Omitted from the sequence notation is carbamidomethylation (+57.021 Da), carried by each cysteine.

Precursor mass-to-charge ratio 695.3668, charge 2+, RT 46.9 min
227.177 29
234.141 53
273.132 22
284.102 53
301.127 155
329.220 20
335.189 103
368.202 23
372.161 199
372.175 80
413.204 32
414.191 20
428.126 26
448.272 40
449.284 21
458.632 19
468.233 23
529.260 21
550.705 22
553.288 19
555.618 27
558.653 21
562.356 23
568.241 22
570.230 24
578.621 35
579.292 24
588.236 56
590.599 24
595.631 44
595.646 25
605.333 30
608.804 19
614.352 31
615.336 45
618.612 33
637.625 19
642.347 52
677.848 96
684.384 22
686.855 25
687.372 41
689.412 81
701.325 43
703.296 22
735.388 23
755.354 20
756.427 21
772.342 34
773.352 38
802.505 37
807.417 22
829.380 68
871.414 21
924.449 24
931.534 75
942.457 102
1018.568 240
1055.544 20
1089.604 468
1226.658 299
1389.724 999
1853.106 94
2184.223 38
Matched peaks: y2 = 234.141; a2 = 273.132; b2 = 301.127; y3 = 335.189; b3 = 372.161; y4 = 448.272; b5-H2O = 570.230; b5 = 588.236; precursor-NH3^2 = 686.855; y7 = 689.412; b6 = 701.325; y8 = 802.505; b8 = 829.380; b9-H2O = 924.449; y9 = 931.534; b9 = 942.457; y10 = 1018.568; b10 = 1055.544; y11 = 1089.604; y12 = 1226.658; precursor = 1389.724
Sequence: YHASELAGLITSK
How sure: 0.99
Other possibilities: none
PTMs: none | Matched intensity: 70% | Protein match: Short/branched chain specific acyl-CoA dehydrogenase, mitochondrial (ACADSB, Q5EAD4) | Residues: 372-384 | Species: Bos taurus | Observed mass: 1388.719 Da | Stretches of unproven order: A7-G8, S12-K13

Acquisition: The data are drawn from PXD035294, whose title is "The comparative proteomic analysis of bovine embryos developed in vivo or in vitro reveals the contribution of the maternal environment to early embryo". The biological material was derived from Bos taurus. Proteolytic enzyme: trypsin. What were the spectra measured on? timsTOF.